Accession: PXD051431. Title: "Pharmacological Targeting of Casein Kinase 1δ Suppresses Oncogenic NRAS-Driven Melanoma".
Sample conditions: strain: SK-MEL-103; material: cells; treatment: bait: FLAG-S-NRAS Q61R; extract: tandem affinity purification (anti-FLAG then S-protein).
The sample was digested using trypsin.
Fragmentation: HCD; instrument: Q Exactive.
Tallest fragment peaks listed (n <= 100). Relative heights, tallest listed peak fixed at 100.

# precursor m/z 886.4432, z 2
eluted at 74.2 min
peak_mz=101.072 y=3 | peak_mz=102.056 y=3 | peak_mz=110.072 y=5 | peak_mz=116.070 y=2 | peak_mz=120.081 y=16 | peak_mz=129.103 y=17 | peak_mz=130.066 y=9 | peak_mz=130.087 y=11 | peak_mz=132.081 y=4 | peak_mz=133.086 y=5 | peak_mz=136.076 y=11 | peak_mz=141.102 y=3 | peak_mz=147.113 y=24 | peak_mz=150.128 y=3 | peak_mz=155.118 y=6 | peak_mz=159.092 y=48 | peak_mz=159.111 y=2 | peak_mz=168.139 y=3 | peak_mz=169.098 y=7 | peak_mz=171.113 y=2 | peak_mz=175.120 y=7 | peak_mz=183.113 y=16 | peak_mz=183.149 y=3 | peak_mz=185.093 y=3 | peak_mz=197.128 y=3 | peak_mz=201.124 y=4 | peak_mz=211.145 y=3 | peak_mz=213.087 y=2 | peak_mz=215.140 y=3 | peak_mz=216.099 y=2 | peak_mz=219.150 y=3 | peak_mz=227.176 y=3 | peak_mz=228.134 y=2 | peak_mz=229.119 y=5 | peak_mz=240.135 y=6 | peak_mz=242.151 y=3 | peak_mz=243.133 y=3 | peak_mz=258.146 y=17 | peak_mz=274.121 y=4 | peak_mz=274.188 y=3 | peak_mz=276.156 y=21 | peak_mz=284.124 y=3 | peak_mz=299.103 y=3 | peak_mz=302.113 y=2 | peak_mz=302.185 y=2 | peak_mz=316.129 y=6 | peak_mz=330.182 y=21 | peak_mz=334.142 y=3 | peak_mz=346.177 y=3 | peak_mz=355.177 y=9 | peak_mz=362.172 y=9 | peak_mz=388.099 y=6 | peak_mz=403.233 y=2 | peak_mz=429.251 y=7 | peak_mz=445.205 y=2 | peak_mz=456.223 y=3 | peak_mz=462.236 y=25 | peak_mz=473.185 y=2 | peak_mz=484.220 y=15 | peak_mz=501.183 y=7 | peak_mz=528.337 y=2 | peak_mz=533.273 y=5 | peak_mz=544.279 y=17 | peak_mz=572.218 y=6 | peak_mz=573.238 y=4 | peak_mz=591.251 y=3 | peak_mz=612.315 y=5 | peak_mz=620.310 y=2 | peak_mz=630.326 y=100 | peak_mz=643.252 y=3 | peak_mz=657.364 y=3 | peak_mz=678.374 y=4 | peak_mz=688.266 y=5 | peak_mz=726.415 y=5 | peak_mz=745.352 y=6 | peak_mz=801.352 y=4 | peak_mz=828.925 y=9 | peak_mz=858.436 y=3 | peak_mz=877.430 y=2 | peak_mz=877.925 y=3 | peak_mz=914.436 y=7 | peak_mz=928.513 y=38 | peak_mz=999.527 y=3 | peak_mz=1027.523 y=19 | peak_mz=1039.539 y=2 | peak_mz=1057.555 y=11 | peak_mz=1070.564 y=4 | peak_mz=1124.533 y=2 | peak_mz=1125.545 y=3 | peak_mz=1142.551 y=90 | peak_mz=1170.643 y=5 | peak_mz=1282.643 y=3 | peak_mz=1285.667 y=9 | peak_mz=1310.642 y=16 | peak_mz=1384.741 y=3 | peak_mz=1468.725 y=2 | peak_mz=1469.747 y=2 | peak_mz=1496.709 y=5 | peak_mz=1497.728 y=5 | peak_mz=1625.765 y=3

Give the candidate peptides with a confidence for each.
DWDRDLLLDPAWEK, very high

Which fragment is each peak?
immonium E at 102.056 | y1-H2O at 129.103 | y1-NH3 at 130.087 | int(PA-CO) at 141.102 | y1 at 147.113 | immonium W at 159.092 | int(PA) at 169.098 | int(DP-CO) at 185.093 | int(DL-CO) at 201.124 | int(DP) at 213.087 | int(LL) at 227.176 | int(DL) at 229.119 | y2-H2O at 258.146 | a2 at 274.121 | y2 at 276.156 | int(DPA) at 284.124 | b2 at 302.113 | int(WE) at 316.129 | int(PAW) at 355.177 | y3-NH3 at 445.205 | y3 at 462.236 | int(PAWE) at 484.220 | y4 at 533.273 | b4 at 573.238 | y5-H2O at 612.315 | b10^2+ at 620.310 | y5 at 630.326 | y11^2+ at 678.374 | b5 at 688.266 | y6 at 745.352 | b6 at 801.352 | y13^2+ at 828.925 | y7 at 858.436 | precursor-H2O^2+ at 877.430 | precursor-NH3^2+ at 877.925 | b7 at 914.436 | a8 at 999.527 | b8 at 1027.523 | b9-H2O at 1124.533 | b9-H2O 13C at 1125.545 | b9 at 1142.551 | a11 at 1282.643 | b11 at 1310.642 | a12 at 1468.725 | b12 at 1496.709 | b13 at 1625.765

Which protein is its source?
Alpha-actinin-1 (ACTN1, P12814), residues 18 to 31; the same sequence is also encoded elsewhere (other genes: 2).

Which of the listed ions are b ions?
b2, b4, b5, b6, b7, b8, b9, b10, b11, b12 and b13.